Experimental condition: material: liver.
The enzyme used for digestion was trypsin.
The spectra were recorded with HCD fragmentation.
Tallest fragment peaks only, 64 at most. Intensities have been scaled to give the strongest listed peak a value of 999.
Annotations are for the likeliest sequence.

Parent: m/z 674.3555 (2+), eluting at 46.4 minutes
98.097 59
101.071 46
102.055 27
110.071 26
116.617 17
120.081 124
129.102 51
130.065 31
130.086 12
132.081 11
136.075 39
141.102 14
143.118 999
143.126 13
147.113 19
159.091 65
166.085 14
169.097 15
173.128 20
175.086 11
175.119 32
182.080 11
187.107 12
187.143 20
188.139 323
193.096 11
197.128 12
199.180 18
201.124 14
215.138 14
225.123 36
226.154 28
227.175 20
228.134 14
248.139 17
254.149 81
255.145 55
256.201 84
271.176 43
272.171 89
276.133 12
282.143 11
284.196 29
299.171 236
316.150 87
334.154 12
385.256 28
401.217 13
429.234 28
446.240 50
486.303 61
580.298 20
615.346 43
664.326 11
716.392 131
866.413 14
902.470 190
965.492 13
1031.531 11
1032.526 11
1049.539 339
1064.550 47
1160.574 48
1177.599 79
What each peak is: 143.118 -> a1, 1049.539 -> y8, 299.171 -> b2, 902.470 -> y7, 716.392 -> y6, 120.081 -> imm. F, 272.171 -> y2, 1177.599 -> y9, 159.091 -> imm. W, 486.303 -> y4, 255.145 -> y2-NH3, 446.240 -> b3, 1160.574 -> y9-NH3, 101.071 -> imm. Q, 615.346 -> y5, 271.176 -> a2, 175.119 -> y1, 385.256 -> y3, 102.055 -> imm. E, 580.298 -> y9-H2O++, 187.143 -> internal-TL-CO, 248.139 -> internal-QF-CO, 215.138 -> internal-TL, 276.133 -> internal-QF, 334.154 -> internal-FW, 197.128 -> internal-TL-H2O, 1032.526 -> y8-H2O isotope, 282.143 -> b2-NH3, 1031.531 -> y8-H2O
Possible sequences:
#1 [Carbamidomethyl]-LQFWTETLPR [0.80]
Precursor neutral mass: 1346.696 Da